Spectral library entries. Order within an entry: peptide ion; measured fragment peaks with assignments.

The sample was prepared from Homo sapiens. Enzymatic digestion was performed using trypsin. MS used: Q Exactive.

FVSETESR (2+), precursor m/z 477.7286
[101.072,2]
[102.056,3] = imm. E
[110.072,3]
[112.087,1] = imm. R-NH3
[120.081,100] = imm. F
[129.102,30]
[130.087,3]
[136.076,4]
[143.118,1]
[147.113,4]
[158.093,1] = y1-NH3
[160.043,2]
[167.055,5]
[175.119,9] = y1
[178.053,1]
[189.087,1] = SE-CO internal
[201.123,1]
[217.082,3] = SE internal
[219.149,91] = a2
[219.186,3]
[225.043,4]
[239.095,7]
[240.134,2]
[245.124,3] = y2-NH3
[247.145,17] = b2
[258.146,3]
[262.151,14] = y2
[295.103,3]
[299.061,6]
[318.130,1] = SET internal
[355.070,3]
[370.123,4]
[381.176,2]
[492.242,12] = y4
[546.323,3]
[573.338,1]
[586.807,1]
[603.270,1] = y5-H2O
[615.344,5]
[621.286,6] = y5
[690.302,4] = y6-H2O
[708.316,99] = y6
[807.388,8] = y7
Match probability: 99%

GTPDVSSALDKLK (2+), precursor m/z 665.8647
[101.072,1]
[113.071,4]
[129.102,20] = y1-H2O
[130.065,100]
[130.087,5] = y1-NH3
[131.082,32] = a2
[141.066,5] = b2-H2O
[147.113,12] = y1
[157.085,5]
[159.091,14]
[170.060,12]
[175.119,22]
[183.055,2]
[183.149,4]
[184.108,5]
[185.079,11]
[187.108,2]
[189.087,2]
[199.144,9]
[212.103,4]
[213.087,19]
[217.082,1]
[218.084,6]
[218.111,6]
[226.118,2]
[227.140,6]
[228.134,8] = a3
[239.104,2]
[244.129,2]
[256.129,8] = b3
[260.197,9] = y2
[267.110,9]
[274.103,5]
[282.109,2]
[296.088,4]
[298.119,5]
[305.762,2]
[312.155,9] = PDV internal
[315.144,4]
[326.135,4]
[353.185,1]
[357.213,1] = LDK internal
[371.156,15] = b4
[380.195,6]
[388.292,9] = y3
[397.209,2]
[398.203,2]
[425.205,5]
[442.231,5] = a5
[451.228,1]
[467.203,1]
[470.225,11] = b5
[503.321,5] = y4
[514.728,2]
[515.736,4]
[531.212,2]
[543.256,2]
[543.757,2]
[548.240,4]
[551.770,7]
[552.269,10]
[557.256,6] = b6
[577.822,4] = y11-H2O 2+
[586.830,40] = y11 2+
[592.827,7]
[595.781,2]
[616.402,5] = y5
[621.345,4]
[643.355,10]
[643.853,11]
[656.330,5]
[656.851,6]
[657.844,2]
[687.432,5]
[697.318,2] = b8-H2O
[715.407,2]
[774.473,12] = y7
[785.354,2]
[856.387,2]
[861.505,30] = y8
[873.502,4]
[879.417,10]
[921.432,4]
[929.482,2]
[933.422,2]
[943.434,2] = b10
[950.459,6]
[951.444,2]
[960.571,11] = y9
[985.421,12]
[1026.545,2]
[1030.454,2]
[1047.487,1]
[1075.599,16] = y10
[1105.508,6]
[1111.472,6]
[1155.562,4]
[1169.502,17]
[1172.654,23] = y11
[1184.615,1] = b12
Match probability: 99%

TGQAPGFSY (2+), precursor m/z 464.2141
[101.071,28] = imm. Q
[102.056,4]
[110.072,4]
[120.081,45] = imm. F
[129.102,10]
[130.065,14]
[131.082,6] = a2
[136.076,100] = imm. Y
[147.044,4]
[147.113,4]
[155.082,30]
[157.134,4]
[159.077,13] = b2
[165.055,35]
[167.055,15]
[167.899,3]
[169.052,3]
[172.107,5]
[175.119,10]
[176.103,4]
[182.081,87] = y1
[186.087,4]
[195.087,4]
[217.876,32]
[217.903,10]
[223.064,23]
[223.108,22]
[230.602,15]
[235.107,4]
[249.160,14]
[251.103,11] = y2-H2O
[258.144,3]
[269.113,53] = y2
[274.155,6]
[287.135,32] = b3
[302.150,17] = PGF internal
[305.038,5]
[305.760,9]
[305.802,6]
[321.162,3]
[329.037,4]
[330.045,4]
[343.018,4]
[355.069,9]
[358.172,15] = b4
[359.028,23]
[360.029,37]
[361.026,93]
[369.668,4]
[371.170,13]
[389.182,12] = PGFS internal
[412.845,3]
[429.089,11]
[430.090,12]
[431.087,35]
[484.322,5]
[512.246,4] = b6
[552.243,9] = y5-H2O
[553.254,3]
[570.254,17] = y5
[651.344,14]
[659.311,4] = b7
Match probability: 99%